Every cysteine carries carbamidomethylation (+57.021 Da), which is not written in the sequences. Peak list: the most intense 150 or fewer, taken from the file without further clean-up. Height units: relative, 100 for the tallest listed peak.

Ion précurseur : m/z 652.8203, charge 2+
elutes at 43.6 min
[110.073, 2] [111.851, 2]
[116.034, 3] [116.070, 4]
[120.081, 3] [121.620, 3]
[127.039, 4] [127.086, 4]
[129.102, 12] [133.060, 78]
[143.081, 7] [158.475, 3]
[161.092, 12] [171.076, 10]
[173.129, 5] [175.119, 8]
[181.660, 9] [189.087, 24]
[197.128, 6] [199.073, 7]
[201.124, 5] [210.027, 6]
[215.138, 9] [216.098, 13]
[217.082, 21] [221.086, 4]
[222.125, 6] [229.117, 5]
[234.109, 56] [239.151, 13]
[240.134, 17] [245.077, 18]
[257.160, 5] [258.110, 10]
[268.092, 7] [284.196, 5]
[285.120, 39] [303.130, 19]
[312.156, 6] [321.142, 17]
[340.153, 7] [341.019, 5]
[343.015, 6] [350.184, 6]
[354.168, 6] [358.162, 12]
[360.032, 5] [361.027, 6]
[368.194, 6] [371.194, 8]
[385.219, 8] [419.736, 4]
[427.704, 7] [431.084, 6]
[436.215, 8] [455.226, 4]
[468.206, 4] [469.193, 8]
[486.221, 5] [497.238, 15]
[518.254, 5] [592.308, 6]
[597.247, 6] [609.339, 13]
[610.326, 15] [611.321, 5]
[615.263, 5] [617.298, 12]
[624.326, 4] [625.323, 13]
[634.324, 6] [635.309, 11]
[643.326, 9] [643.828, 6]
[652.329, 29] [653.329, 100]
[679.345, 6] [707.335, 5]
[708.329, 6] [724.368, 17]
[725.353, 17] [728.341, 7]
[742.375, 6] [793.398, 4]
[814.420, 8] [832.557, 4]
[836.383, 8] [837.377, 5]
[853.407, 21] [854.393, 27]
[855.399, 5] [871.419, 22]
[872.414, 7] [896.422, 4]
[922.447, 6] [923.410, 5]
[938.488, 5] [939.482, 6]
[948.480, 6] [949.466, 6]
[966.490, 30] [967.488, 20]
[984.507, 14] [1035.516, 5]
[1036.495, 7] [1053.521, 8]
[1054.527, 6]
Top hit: QKQELDEISTN (0.99)
Molecular formula: C53H89N15O23; Precursor error: +0.4 ppm; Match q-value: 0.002; From protein: ESAT-6-like protein EsxB (esxB, P9WNK5); Residues: 65-75; Protein's organism: Mycobacterium tuberculosis; Precursor neutral mass: 1303.626 Da; Peptide ends: one end was not made by the enzyme
Ions assigned:
- 116.034: y1-NH3
- 133.060: y1
- 161.092: internal-ST-CO
- 171.076: internal-ST-H2O
- 173.129: internal-IS-CO
- 189.087: internal-ST
- 201.124: internal-IS
- 216.098: y2-H2O
- 217.082: y2-NH3
- 229.117: internal-LD
- 234.109: y2
- 239.151: b2-H2O
- 240.134: b2-NH3
- 245.077: internal-DE
- 257.160: b2
- 258.110: internal-QE
- 303.130: y3-H2O
- 321.142: y3
- 340.153: internal-ELD-H2O
- 358.162: internal-ELD
- 368.194: b3-NH3
- 371.194: internal-QEL
- 385.219: b3
- 427.704: b7-NH3²⁺
- 436.215: b7²⁺
- 486.221: internal-QELD
- 497.238: b4-NH3
- 609.339: b5-H2O
- 610.326: b5-NH3
- 724.368: b6-H2O
- 725.353: b6-NH3
- 742.375: b6
- 853.407: b7-H2O
- 854.393: b7-NH3
- 855.399: b7-NH3 M+1
- 871.419: b7
- 966.490: b8-H2O
- 967.488: b8-H2O M+1
- 984.507: b8
- 1053.521: b9-H2O
- 1054.527: b9-H2O M+1

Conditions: Material from Mycobacterium tuberculosis H37Rv was analysed. Enzymatic digestion was performed using trypsin. The instrument in this experiment was Orbitrap Eclipse.